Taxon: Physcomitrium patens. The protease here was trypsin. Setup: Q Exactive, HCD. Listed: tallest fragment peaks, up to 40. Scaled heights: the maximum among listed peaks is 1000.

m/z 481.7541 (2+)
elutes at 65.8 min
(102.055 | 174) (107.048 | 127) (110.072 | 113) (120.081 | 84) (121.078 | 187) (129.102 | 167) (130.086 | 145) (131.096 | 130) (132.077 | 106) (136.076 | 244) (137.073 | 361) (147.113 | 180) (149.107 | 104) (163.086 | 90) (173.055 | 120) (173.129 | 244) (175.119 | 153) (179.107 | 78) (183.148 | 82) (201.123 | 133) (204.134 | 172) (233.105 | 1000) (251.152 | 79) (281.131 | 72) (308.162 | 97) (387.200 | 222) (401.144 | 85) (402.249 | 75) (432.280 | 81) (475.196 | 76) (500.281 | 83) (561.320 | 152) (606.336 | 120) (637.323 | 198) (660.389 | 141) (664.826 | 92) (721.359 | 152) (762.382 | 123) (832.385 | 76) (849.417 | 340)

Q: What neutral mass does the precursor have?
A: Neutral mass: 961.494 Da; formula: (m/z − 1.00728) × 2.

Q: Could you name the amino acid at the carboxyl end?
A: Residue: lysine (K).

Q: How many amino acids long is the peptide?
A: A total of 8 residues.

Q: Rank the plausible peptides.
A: {"ISNC(+57.02)IIDK": "99%"}

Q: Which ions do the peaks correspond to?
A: 849.417 [y7] | 173.129 [a2] | 147.113 [y1] | 129.102 [y1-18] | 130.086 [y1-17] | 201.123 [b2] | 762.382 [y6] | 832.385 [y7-17] | 475.196 [b4]

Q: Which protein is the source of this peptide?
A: Glucose-1-phosphate adenylyltransferase (LOC112289034, A0A2K1JTM4), residues 485 to 492 (other genes whose proteins hold it: 2).